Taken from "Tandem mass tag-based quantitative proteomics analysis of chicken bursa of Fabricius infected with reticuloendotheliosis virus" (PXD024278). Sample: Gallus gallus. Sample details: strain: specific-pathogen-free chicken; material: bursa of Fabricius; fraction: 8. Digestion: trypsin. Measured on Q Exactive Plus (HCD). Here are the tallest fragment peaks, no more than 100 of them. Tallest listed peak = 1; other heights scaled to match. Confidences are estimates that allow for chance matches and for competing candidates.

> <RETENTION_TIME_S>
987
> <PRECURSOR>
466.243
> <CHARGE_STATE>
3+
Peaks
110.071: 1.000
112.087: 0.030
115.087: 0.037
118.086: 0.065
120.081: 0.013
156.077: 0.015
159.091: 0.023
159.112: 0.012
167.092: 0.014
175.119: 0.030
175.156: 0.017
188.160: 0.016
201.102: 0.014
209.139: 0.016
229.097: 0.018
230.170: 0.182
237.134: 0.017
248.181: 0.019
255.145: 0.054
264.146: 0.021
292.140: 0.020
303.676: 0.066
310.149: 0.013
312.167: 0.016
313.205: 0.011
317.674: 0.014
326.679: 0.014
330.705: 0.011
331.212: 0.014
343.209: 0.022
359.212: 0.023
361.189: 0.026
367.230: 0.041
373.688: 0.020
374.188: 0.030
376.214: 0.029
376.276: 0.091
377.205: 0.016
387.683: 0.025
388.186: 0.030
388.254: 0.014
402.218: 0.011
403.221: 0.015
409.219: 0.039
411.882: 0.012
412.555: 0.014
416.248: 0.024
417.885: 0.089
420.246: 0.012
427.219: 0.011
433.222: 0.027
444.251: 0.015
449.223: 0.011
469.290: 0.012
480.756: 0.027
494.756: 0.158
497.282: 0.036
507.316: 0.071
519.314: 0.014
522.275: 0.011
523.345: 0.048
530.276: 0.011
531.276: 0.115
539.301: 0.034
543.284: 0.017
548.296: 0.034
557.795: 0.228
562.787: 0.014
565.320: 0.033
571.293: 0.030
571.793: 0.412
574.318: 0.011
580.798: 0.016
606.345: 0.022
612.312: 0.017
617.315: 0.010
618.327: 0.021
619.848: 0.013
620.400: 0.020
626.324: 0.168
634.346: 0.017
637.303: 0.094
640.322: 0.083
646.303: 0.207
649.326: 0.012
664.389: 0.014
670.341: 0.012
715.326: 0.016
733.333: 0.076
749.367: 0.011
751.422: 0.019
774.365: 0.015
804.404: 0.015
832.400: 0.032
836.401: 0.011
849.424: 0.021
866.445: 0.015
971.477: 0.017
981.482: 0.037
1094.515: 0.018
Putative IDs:
1) (tmt)-WDDSVRPGHV: secure, 99%
Peak assignments: {"Imm-H": 110.071, "Imm-R-NH3": 112.087, "y1": 118.086, "Imm-W": 159.091, "whole tag": 230.170, "y2-H2O": 237.134, "y2": 255.145, "int(PGH)": 292.140, "y3": 312.167, "int(SVR)": 343.209, "y7++": 376.214, "a1": 388.254, "y4": 409.219, "b1": 416.248, "b6++": 494.756, "b2": 531.276, "b7++": 543.284, "y5-NH3": 548.296, "b8-H2O++": 562.787, "y5": 565.320, "b8++": 571.793, "b9++": 640.322, "b3": 646.303, "y6": 664.389, "b4-H2O": 715.326, "b4": 733.333, "y7": 751.422, "a5": 804.404, "b5": 832.400, "y8-NH3": 849.424, "y8": 866.445, "b6-NH3": 971.477, "y9": 981.482}